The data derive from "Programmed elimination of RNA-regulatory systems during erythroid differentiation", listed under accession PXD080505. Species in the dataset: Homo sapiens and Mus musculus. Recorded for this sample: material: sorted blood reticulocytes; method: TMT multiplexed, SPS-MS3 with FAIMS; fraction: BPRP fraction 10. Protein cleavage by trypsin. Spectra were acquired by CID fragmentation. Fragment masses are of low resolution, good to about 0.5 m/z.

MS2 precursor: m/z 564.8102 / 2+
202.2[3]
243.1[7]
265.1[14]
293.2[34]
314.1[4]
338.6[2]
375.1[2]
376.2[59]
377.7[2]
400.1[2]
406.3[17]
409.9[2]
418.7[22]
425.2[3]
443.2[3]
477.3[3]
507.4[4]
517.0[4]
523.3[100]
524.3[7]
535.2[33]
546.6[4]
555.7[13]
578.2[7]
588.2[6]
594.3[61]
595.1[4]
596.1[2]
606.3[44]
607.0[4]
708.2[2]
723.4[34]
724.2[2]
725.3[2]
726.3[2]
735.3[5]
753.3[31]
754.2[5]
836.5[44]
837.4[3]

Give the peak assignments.
376.2: y1 +K[TMT6plex]
523.3: y2 +F
594.3: y3 +A
723.4: y4 +E
836.5: y5 +L
418.7: y5²⁺
293.2: b2 +YE
406.3: b3 +L
535.2: b4 +E
606.3: b5 +A
753.3: b6 +F
588.2: b5-H2O
735.3: b6-H2O
265.1: a2
578.2: a5
725.3: a6
555.7: p-H2O²⁺
524.3: y2 isotope
724.2: y4 isotope
754.2: b6 isotope
837.4: y5 isotope

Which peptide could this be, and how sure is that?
{"YELEAFK[TMT6plex]": "99%"}

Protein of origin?
Hsp90 co-chaperone Cdc37 (Cdc37, Q61081, Mus musculus), residues 255 to 261.

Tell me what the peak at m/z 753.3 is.
Identity of m/z 753.3: b6 - the first 6 residues (YELEAF), charge 1+.

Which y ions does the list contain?
y1, y2, y3, y4 and y5.

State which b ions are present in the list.
b2, b3, b4, b5 and b6.